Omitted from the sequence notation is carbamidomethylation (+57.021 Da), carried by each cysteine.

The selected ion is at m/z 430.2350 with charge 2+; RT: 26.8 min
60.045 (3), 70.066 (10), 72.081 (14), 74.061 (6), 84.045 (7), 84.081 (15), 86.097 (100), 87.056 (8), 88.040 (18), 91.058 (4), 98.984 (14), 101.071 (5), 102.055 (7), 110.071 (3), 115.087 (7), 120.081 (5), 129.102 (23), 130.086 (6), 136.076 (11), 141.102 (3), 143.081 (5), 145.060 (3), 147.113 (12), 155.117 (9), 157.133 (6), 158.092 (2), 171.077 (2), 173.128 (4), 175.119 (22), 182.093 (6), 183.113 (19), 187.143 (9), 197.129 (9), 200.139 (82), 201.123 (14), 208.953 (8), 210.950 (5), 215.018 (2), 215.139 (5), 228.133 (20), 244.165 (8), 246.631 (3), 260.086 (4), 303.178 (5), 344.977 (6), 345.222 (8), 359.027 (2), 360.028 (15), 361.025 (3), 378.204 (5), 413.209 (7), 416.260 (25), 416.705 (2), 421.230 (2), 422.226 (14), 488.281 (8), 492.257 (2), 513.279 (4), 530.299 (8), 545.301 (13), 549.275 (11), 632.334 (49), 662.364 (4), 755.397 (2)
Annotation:
175.12 y1 +R
345.22 y3 +GL
416.26 y4 +A
545.30 y5 +E
632.33 y6 +S
228.13 b2 +NL
158.09 y1-NH3
87.06 a1
200.14 a2
421.23 prec-H2O++
173.13 int(LS-CO)
183.11 int(LS-H2O)
201.12 int(LS)
60.05 immonium S
84.05 immonium E-H2O
86.10 immonium L/I
102.06 immonium E
ID: NLSEAGLR (confidence 99%)
Modified residues: none
Formula: C35H62N12O13
Organism: Nasonia vitripennis
Neutral mass: 858.455 Da
Order not fixed by the main ion series: N1-L2, G6-L7

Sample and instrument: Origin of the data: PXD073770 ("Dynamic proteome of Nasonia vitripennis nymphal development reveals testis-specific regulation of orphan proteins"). Sample origin: Nasonia vitripennis. The peptides result from digestion with trypsin. The peptides were measured on Q Exactive HF.